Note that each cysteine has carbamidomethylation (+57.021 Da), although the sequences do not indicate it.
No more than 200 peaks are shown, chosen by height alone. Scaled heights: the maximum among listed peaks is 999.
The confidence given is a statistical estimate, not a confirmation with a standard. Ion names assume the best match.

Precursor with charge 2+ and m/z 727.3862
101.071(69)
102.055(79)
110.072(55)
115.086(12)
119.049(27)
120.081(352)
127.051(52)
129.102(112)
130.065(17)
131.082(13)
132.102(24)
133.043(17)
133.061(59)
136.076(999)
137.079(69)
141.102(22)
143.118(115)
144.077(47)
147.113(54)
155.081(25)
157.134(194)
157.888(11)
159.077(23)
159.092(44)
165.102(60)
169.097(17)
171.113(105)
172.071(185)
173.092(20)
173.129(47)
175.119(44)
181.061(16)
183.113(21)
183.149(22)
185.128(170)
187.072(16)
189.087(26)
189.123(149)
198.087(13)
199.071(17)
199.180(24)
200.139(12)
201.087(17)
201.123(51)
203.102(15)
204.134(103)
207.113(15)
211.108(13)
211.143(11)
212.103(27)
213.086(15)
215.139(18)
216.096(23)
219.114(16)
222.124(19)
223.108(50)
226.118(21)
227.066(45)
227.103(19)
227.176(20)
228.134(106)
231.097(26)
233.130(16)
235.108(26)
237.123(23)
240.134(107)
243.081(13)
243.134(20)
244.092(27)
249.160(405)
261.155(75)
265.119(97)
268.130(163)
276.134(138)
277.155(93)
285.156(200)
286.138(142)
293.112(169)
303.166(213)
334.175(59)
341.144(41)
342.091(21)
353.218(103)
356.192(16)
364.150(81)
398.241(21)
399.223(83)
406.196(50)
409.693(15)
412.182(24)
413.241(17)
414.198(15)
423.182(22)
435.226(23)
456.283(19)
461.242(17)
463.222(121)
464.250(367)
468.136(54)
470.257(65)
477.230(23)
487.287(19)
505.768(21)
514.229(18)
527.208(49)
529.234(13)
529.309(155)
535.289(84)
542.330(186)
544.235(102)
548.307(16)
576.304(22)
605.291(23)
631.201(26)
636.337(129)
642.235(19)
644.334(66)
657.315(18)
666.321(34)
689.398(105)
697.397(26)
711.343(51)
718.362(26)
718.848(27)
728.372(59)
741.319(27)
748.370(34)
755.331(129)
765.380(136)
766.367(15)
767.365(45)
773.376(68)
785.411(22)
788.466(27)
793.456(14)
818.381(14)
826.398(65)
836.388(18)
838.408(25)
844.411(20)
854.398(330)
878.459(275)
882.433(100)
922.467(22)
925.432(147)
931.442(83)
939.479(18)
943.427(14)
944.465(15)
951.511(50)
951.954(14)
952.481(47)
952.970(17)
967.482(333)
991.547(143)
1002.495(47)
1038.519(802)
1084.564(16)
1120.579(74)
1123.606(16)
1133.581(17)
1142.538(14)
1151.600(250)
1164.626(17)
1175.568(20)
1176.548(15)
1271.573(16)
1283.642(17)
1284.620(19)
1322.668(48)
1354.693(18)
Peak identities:
- y1 +K, 147.113
- y2 +G, 204.134
- y4 +PY, 464.250
- y5 +A, 535.289
- y6 +T, 636.337
- y7 +E, 765.380
- y8 +L, 878.459
- y9 +I, 991.547
- y10 +E, 1120.579
- y11 +Y, 1283.642
- y12 +A, 1354.693
- b2 +VA, 171.113
- b3 +Y, 334.175
- b4 +E, 463.222
- b5 +I, 576.304
- b6 +L, 689.398
- y1-H2O, 129.102
- a2, 143.118
- a4, 435.226
- a5, 548.307
- internal AYE, 364.150
- internal YEI, 406.196
- imm E, 102.055
- imm Y, 136.076
- imm Y+i, 137.079
Best hit: VAYEILETAPYGK
Estimated probability: 90%
Could also be: none close
Modifications: none
Molecular formula: C68H104N14O21
Error: +5.4 ppm
Bond coverage: 11 of 12
Protein match: Anoctamin (NEMVEDRAFT_v1g79192, A7REV0)
Location: 138-150
Species: Nematostella vectensis
Precursor neutral mass: 1452.758 Da

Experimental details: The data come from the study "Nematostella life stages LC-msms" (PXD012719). Sample from Nematostella vectensis. Cleavage enzyme: trypsin. Instrument | Q Exactive. Peaks come from MaxQuant's processed lists, in which most multiply charged fragments are given as 1+.